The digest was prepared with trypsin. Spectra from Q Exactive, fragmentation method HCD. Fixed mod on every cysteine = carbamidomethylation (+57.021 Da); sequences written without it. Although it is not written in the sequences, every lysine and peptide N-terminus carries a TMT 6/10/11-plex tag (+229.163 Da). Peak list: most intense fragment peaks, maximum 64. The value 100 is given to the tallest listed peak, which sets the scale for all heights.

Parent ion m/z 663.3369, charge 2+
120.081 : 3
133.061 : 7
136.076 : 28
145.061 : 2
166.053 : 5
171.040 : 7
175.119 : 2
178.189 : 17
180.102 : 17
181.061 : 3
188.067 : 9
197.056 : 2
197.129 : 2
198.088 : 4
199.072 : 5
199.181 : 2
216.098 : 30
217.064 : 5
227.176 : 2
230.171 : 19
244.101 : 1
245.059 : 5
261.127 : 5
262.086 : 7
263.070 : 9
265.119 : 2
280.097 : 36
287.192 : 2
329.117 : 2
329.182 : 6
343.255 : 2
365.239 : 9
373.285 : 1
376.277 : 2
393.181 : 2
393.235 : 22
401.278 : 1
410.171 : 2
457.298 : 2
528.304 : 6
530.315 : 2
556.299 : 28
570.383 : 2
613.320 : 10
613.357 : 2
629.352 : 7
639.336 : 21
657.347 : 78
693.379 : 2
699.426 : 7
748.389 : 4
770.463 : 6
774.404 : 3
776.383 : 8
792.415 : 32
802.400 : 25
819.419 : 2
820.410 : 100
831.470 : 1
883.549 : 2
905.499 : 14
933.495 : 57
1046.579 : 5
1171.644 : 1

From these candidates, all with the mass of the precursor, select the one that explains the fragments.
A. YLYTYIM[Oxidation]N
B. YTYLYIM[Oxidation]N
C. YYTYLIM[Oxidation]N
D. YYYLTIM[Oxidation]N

Pick C, YYTYLIM[Oxidation]N.

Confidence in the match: 0.99
Ion assignments:
133.061  y1
136.076  imm. Y
199.181  LI-CO internal
216.098  y2-CH4SO
227.176  LI internal
230.171  intact tag
261.127  IM[Oxidation] internal
262.086  y2-H2O
263.070  y2-NH3
265.119  YT internal
280.097  y2
329.182  y3-CH4SO
365.239  a1
393.181  y3
393.235  b1
528.304  a2
556.299  b2
629.352  a3
639.336  b3-H2O
657.347  b3
792.415  a4
802.400  b4-H2O
820.410  b4
905.499  a5
933.495  b5
1046.579  b6